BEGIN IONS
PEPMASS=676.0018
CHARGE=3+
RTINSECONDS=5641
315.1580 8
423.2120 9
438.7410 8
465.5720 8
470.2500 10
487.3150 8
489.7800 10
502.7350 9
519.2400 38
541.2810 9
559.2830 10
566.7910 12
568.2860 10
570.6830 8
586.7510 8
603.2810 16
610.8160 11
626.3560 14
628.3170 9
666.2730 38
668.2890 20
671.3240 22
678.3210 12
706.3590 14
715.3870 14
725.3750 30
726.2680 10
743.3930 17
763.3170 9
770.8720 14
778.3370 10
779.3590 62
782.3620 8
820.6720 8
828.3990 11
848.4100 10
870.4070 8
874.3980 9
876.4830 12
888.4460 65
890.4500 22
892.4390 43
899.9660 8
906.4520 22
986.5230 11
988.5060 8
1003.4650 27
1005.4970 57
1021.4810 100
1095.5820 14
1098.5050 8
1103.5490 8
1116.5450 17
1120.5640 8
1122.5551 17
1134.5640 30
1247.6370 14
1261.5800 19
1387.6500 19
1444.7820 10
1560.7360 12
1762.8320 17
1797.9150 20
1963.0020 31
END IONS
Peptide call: EKVGEVTYVELLM[Oxidation]DAEGK - good, 90%
Molecular formula: C88H144N20O32S
Calculated monoisotopic mass: 2024.9976 Da
Intensity explained: 46%
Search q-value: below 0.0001
Source protein: Heterogeneous nuclear ribonucleoprotein M (HNRNPM, P52272)
Measured neutral mass: 2024.984 Da
Residues whose order the peaks leave open: E1-T7, D14-K18
Assigned peaks: y9 (1021.4810); b8-H2O (888.4460); y7 (779.3590); y8 (892.4390); y5 (519.2400); y6 (666.2730); b10 (1134.5640); b7-H2O (725.3750); y9-H2O (1003.4650); b8 (906.4520); b10-H2O (1116.5450); b7 (743.3930); b11 (1247.6370); y9-NH3++ (502.7350); y10 (1120.5640); b9-NH3 (988.5060)

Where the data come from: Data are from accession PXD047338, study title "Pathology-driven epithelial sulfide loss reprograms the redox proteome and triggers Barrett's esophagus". Sample: Homo sapiens. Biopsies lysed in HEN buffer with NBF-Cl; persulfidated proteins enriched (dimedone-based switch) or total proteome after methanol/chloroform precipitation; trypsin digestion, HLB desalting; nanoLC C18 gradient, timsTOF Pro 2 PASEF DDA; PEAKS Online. The sample: material: esophageal biopsy. Proteins were cut into peptides with trypsin. The mass spectrometer used for acquisition was timsTOF Pro 2.